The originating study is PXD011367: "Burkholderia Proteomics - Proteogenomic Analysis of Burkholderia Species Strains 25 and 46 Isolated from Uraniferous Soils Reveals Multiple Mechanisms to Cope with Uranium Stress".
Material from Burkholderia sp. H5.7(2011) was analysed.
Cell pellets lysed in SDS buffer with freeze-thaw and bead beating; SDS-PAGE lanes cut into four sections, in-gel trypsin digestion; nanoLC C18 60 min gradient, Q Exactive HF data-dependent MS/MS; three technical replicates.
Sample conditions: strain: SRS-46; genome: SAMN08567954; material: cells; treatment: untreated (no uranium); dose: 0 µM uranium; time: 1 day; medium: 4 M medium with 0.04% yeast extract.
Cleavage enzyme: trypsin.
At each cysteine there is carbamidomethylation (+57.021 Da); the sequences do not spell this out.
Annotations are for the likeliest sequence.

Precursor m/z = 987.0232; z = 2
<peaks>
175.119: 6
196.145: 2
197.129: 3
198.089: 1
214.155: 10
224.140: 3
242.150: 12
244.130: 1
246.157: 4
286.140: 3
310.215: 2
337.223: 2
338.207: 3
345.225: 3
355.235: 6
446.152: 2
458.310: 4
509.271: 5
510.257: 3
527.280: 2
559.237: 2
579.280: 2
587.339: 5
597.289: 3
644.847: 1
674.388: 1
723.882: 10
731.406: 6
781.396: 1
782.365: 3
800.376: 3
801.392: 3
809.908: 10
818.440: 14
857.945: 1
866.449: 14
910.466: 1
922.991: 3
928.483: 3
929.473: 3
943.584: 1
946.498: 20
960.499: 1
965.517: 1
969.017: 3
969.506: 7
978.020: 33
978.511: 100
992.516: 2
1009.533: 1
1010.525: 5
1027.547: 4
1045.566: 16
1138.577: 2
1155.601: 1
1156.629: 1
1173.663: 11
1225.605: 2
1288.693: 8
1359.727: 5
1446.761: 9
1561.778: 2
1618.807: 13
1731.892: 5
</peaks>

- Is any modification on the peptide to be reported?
  No reportable modification.

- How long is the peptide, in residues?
  19 residues.

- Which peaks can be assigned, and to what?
  175.119 -> y1 +R; 246.157 -> y2 +A; 345.225 -> y3 +V; 458.310 -> y4 +L; 674.388 -> y6 +SE; 731.406 -> y7 +G; 818.440 -> y8 +S; 946.498 -> y9 +Q; 1045.566 -> y10 +V; 1173.663 -> y11 +K; 587.339 -> y11^2+; 1288.693 -> y12 +D; 644.847 -> y12^2+; 1359.727 -> y13 +A; 1446.761 -> y14 +S; 723.882 -> y14^2+; 1561.778 -> y15 +D; 781.396 -> y15^2+; 1618.807 -> y16 +G; 809.908 -> y16^2+; 1731.892 -> y17 +I; 866.449 -> y17^2+; 922.991 -> y18^2+ +L; 242.150 -> b2 +QL; 355.235 -> b3 +I; 527.280 -> b5 +GD; 800.376 -> b8 +SAD; 928.483 -> b9 +K; 1027.547 -> b10 +V; 1155.601 -> b11 +Q; 929.473 -> y9-NH3; 1156.629 -> y11-NH3; 801.392 -> y16-NH3^2+; 224.140 -> b2-H2O; 337.223 -> b3-H2O; 338.207 -> b3-NH3; 509.271 -> b5-H2O; 510.257 -> b5-NH3; 597.289 -> b6-NH3; 782.365 -> b8-H2O; 910.466 -> b9-H2O; 1009.533 -> b10-H2O; 1010.525 -> b10-NH3; 1138.577 -> b11-NH3; 1225.605 -> b12-NH3; 214.155 -> a2; 978.020 -> precursor-H2O^2+; 978.511 -> precursor-NH3^2+; 244.130 -> internal DK; 286.140 -> internal IGD

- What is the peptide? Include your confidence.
  QLIGDSADKVQSGSELVAR
How sure: very high, 99%
Lower-ranked matches: none found

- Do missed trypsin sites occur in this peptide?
  The count is 1, after K9.

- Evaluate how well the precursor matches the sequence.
  The calculated m/z is 987.0185, so the error is +4.7 ppm.

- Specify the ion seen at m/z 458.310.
  m/z 458.310: y4, the last 4 residues (LVAR), charge 1+.

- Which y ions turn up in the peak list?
  y1, y2, y3, y4, y6, y7, y8, y9, y10, y11, y12, y13, y14, y15, y16, y17 and y18.